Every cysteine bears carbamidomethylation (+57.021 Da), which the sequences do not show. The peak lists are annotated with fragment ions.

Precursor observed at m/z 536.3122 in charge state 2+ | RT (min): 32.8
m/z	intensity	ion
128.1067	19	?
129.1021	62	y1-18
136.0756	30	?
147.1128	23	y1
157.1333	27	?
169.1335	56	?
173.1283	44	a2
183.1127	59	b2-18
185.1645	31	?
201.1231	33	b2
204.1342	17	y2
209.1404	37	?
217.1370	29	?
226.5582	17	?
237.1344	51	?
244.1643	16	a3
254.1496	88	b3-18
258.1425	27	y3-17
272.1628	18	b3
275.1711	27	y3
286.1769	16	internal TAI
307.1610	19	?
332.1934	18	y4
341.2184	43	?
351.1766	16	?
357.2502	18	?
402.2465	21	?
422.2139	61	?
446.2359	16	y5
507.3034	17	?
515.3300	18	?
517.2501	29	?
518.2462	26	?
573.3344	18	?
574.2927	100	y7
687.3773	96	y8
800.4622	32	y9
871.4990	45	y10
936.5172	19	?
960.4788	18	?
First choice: VTAILGANGAGK 99%
Mods: none; Chemical formula: C46H82N14O15; Mass error: +1.3 ppm; Backbone bonds with an ion: 9 of 11; Protein: Amino acid/amide ABC transporter ATP-binding protein 2, HAAT family (Ferpe_0631, H9UB67); Residues: 40-51; Precursor neutral mass: 1070.610 Da; Order not fixed by the main ion series: V1-T2, G6-A7

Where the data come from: Organism: Fervidobacterium pennivorans DSM 9078. Sample conditions: strain: DSM 9078; genome: CP003260. The sample was digested using trypsin. Instrument for these spectra: Orbitrap Exploris 480.